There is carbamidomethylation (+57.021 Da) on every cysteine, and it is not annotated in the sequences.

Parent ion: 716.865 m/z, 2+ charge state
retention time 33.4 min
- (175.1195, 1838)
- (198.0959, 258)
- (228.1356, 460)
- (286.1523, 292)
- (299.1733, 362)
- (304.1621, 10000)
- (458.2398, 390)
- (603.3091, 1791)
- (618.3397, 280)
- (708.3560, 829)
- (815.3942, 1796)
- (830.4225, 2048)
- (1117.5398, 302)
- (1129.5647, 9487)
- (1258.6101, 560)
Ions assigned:
175.1195  y1+ +R
304.1621  y2+ +E
603.3091  y5+ +LAD
815.3942  y7+ +PD
228.1356  b2+ +LN
299.1733  b3+ +A
618.3397  b5+ +YR
830.4225  b7+ +PD
1129.5647  b10+ +LAD
1258.6101  b11+ +E
286.1523  y2-H2O+
1117.5398  y9-NH3+
708.3560  prec-NH3++
Matches: {"LNAYRPDLADER": "confident"}
Calculated mass: 1431.7106 Da
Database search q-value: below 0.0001
Observed mass: 1431.715 Da
Order not fixed by the main ion series: L1-N2, Y4-R5, P6-D7, L8-D10

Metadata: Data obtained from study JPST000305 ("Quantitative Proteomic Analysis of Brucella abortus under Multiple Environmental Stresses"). Source organism: Brucella abortus. Recorded for this sample: strain: 104-M; material: cells. enzyme=trypsin. Recorded on Q Exactive.